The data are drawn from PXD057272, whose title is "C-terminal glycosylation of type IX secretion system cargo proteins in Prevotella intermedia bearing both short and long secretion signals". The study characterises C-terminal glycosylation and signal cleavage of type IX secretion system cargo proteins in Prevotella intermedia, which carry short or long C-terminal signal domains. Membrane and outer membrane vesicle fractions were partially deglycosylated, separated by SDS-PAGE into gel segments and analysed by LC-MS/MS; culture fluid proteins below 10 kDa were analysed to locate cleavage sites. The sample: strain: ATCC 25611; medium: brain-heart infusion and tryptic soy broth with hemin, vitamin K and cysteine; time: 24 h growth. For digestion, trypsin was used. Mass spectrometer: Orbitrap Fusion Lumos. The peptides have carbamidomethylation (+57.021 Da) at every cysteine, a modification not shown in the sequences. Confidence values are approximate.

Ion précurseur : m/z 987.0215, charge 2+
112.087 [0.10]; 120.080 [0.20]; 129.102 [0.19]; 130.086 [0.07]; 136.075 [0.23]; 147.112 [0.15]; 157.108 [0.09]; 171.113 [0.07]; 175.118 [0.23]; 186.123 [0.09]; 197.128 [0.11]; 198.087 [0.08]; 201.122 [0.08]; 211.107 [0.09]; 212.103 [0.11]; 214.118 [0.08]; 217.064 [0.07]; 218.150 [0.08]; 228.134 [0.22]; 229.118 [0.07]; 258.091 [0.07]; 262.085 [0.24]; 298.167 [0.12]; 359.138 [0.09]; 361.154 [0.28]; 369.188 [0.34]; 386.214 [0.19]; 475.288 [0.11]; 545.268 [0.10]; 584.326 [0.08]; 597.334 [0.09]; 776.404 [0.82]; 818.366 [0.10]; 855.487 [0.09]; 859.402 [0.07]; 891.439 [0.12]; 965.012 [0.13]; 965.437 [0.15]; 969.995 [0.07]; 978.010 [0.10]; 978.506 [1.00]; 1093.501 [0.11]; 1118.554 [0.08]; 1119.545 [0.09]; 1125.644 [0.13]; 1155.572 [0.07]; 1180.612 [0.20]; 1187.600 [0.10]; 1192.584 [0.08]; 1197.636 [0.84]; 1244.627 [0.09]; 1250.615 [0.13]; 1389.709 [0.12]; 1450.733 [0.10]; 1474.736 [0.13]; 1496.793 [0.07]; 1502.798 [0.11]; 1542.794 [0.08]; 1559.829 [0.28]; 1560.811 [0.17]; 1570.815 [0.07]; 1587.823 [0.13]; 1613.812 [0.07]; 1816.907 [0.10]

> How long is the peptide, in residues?
16 amino acid residues.

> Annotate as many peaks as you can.
175.118: y1 +R
386.214: y3 +PN
776.404: y6 +YNL
891.439: y7 +D
1118.554: y9 +QV
1389.709: y12 +GTI
1502.798: y13 +L
1816.907: y15 +WQ
584.326: b4
855.487: b7 +GTI
1197.636: b10 +QVD
1474.736: b12 +YN
1587.823: b13 +L
157.108: y1-H2O
369.188: y3-NH3
1613.812: y14-NH3
1180.612: b10-NH3
1570.815: b13-NH3
1559.829: a13
978.010: p-H2O²⁺
978.506: p-NH3²⁺
171.113: int. LG
212.103: int. PN
228.134: int. QV
112.087: imm R-NH3
136.075: imm Y

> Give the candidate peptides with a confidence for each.
RWQLGTIQVDYNLPNR (very high)

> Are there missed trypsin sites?
The peptide has 1, after R1.

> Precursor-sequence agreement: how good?
The theoretical m/z is 987.0212, which gives an error of +0.3 ppm.

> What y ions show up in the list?
y1, y3, y6, y7, y9, y12, y13 and y15.